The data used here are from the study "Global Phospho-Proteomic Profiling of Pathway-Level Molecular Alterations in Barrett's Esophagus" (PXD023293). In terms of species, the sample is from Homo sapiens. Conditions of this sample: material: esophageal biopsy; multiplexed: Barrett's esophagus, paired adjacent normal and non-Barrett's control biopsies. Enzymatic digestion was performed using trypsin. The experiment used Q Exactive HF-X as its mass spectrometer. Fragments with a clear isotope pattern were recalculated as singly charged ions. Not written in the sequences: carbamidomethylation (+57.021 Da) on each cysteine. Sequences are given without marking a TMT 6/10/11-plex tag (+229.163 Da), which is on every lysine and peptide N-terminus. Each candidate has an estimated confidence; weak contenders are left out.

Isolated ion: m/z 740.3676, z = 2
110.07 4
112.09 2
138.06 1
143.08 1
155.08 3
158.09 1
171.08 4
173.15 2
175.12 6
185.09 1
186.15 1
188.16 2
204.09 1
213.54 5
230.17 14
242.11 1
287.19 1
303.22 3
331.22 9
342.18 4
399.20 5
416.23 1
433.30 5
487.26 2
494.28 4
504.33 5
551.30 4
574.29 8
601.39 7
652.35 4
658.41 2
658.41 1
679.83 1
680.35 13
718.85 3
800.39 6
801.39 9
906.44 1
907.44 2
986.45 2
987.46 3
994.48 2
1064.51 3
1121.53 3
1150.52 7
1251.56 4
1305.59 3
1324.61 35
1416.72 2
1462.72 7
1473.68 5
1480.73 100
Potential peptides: {"TYGEPESAGPSR": "99%"}
Error: +0.1 ppm; Backbone bonds with an ion: 9 of 11; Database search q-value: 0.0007; Protein: Emerin (EMD, P50402); Protein positions: 104-115; Observed mass: 1478.721 Da; Order taken from the database: P5-E6, P10-S11
Peak assignments:
112.09 Imm-R-NH3
158.09 y1-NH3
175.12 y1
230.17 tag ion
242.11 internal GPS
303.22 a1
331.22 b1
342.18 y3-NH3
399.20 y4-NH3
416.23 y4
487.26 y5
494.28 b2
551.30 b3
574.29 y6
652.35 a4
680.35 b4
800.39 y8
906.44 b6
986.45 y10
1064.51 b8
1121.53 b9